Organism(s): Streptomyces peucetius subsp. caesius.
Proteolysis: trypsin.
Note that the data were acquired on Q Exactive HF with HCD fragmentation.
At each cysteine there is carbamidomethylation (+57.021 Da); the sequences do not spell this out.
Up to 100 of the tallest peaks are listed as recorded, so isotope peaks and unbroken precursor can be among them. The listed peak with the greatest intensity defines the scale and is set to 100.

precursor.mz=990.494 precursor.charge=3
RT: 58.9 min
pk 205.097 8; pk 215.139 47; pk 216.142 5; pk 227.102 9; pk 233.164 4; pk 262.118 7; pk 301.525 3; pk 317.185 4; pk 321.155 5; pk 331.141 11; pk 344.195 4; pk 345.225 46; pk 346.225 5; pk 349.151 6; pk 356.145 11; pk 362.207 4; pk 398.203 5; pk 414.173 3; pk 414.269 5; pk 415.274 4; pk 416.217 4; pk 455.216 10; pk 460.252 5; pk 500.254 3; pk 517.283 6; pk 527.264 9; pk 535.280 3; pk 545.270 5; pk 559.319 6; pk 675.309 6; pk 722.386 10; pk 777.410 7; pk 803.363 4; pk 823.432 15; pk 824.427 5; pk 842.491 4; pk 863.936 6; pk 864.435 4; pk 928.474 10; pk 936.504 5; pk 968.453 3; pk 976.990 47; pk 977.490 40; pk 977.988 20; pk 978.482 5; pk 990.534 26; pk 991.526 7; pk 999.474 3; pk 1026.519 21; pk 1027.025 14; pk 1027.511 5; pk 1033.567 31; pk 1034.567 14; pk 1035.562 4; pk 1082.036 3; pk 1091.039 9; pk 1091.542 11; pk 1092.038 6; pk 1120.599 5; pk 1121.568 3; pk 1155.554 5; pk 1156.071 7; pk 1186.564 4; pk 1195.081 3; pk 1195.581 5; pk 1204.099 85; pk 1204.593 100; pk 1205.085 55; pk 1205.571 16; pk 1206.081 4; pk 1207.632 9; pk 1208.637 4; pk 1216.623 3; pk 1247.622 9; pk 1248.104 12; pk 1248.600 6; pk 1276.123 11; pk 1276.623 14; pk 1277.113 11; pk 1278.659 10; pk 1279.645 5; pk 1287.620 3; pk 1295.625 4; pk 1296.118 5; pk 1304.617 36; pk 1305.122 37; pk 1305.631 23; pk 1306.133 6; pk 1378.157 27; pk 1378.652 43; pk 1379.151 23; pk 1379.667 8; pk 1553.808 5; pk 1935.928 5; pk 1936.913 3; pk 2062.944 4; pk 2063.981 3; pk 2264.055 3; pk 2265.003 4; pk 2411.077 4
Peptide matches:
  TLFGGSPEEVPERYEASSPLTYVDAVR [almost certain]
Modified residues: none
Calculated monoisotopic mass: 2968.4454 Da
Matched intensity: 81%
Backbone bonds with an ion: 21 of 26
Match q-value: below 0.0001
Neutral mass: 2968.460 Da
Explained peaks: y3+ = 345.23 | y4+ = 460.25 | y5+ = 559.32 | y6+ = 722.39 | y7+ = 823.43 | y8+ = 936.50 | y9+ = 1033.57 | y9++ = 517.28 | y10+ = 1120.60 | y11+ = 1207.63 | y12+ = 1278.66 | y15++ = 863.94 | y16++ = 928.47 | y17++ = 976.99 | y18++ = 1026.52 | y19++ = 1091.04 | y20++ = 1155.55 | y21++ = 1204.10 | y22++ = 1247.62 | y23++ = 1276.12 | y24++ = 1304.62 | y25++ = 1378.16 | b2+ = 215.14 | b3+ = 362.21 | y17-NH3+ = 1935.93 | y19-H2O++ = 1082.04 | y21-H2O++ = 1195.08 | y21-NH3++ = 1195.58 | y24-H2O++ = 1295.63 | b3-H2O+ = 344.20 | b6-H2O+ = 545.27 | b10-H2O+ = 999.47 | int(FG) = 205.10 | int(PE) = 227.10 | int(FGG) = 262.12 | int(FGGS) = 349.15 | int(PEE) = 356.15 | int(PEEV) = 455.22 | int(PERYE) = 675.31 | b2+ 13C = 216.14 | y3+ 13C = 346.23 | y15++ 13C = 864.44 | y17++ 13C = 977.49 | y17++ 13C2 = 977.99 | y17++ 13C3 = 978.48 | y18++ 13C = 1027.03 | y9+ 13C = 1034.57 | y9+ 13C2 = 1035.56 | y19++ 13C = 1091.54 | y19++ 13C2 = 1092.04 | y21++ 13C = 1204.59 | y21++ 13C2 = 1205.09 | y11+ 13C = 1208.64 | y23++ 13C = 1276.62 | y24-H2O++ 13C = 1296.12 | y24++ 13C = 1305.12 | y24++ 13C2 = 1305.63 | y24++ 13C3 = 1306.13 | y25++ 13C = 1378.65 | y25++ 13C2 = 1379.15